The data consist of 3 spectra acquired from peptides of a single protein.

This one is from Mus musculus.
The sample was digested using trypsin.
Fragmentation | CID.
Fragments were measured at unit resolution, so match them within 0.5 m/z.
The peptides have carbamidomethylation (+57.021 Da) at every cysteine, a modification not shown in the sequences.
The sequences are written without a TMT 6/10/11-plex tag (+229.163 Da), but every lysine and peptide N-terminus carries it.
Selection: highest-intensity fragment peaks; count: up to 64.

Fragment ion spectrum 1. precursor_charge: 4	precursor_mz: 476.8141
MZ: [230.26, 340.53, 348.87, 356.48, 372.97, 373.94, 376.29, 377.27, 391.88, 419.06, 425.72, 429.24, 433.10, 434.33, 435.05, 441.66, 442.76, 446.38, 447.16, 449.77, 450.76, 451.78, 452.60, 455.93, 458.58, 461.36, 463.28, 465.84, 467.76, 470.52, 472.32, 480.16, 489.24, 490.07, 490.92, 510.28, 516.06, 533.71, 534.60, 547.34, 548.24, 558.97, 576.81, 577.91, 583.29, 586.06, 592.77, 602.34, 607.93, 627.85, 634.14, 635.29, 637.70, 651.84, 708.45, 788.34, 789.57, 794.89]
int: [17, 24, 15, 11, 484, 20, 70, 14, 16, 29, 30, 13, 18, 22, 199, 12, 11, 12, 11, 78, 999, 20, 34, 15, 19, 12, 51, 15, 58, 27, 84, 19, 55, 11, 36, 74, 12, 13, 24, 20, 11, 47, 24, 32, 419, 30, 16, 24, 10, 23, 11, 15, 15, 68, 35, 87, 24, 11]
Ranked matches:
1. KKGDGEILK 0.95
Identified fragments: b4+++ 372.97, b6+++ 435.05, y5 788.34, y1 376.29, b6++ 651.84, y2 489.24, b4++ 558.97, b7++ 708.45, y3 602.34, y1 isotope 377.27, y2 isotope 490.07

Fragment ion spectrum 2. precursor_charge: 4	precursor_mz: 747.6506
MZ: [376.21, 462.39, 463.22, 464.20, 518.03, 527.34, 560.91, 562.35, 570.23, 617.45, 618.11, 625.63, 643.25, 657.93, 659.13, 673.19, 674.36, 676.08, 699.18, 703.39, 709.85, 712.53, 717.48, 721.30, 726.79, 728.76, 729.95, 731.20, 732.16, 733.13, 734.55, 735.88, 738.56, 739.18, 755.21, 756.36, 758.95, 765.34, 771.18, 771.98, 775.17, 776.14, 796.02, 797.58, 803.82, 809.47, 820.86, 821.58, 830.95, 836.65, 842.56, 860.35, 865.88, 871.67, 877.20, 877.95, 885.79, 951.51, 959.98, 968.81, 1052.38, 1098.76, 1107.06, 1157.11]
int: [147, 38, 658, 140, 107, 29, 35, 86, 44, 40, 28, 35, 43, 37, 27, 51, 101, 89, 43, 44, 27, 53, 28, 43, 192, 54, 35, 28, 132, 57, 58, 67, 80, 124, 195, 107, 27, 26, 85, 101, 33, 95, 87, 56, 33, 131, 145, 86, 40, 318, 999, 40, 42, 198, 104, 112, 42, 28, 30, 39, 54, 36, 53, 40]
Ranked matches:
1. GLIEIPSLSEENEINDTEVNVSK 0.99
Identified fragments: y2 463.22, y1 376.21, b13++ 820.86, y2 isotope 464.20, y11++ 739.18, b14++ 877.95, y10++ 674.36, y12++ 796.02, y3 562.35, b18++ 1107.06, y13++ 860.35

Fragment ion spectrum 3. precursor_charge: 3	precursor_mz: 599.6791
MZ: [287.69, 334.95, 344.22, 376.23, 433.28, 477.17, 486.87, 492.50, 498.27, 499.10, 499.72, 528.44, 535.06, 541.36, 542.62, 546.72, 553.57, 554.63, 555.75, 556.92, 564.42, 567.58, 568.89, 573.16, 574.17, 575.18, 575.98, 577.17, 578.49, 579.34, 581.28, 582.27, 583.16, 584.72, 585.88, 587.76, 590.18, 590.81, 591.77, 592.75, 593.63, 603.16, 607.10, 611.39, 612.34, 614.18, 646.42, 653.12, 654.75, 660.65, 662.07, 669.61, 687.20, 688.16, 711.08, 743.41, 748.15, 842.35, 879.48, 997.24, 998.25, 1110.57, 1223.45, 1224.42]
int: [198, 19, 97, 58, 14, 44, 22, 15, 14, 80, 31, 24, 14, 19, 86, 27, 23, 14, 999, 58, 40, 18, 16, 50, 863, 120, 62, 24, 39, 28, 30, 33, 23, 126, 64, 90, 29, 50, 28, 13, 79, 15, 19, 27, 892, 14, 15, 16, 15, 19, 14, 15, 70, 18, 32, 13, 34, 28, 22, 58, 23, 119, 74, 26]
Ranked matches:
1. TEFTTGMILPTK 0.99
Identified fragments: b8++ 555.75, b9++ 612.34, y3 574.17, y3++ 287.69, y3 isotope 575.18, b8 1110.57, y4++ 344.22, b7++ 499.10, prec-H2O+++ 593.63, b9 1223.45, y4 687.20, b7 997.24, y1 376.23, y2 477.17, b8-H2O++ 546.72, b9 isotope 1224.42, b7 isotope 998.25, y4 isotope 688.16

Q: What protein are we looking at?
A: Activator of 90 kDa heat shock protein ATPase homolog 2 (Ahsa2, Q8N9S3).

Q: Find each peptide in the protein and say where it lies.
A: GLIEIPSLSEENEINDTEVNVSK (102-124), KKGDGEILK (125-133), TEFTTGMILPTK (157-168).

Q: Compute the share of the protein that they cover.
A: They cover 44 of 331 residues (13%).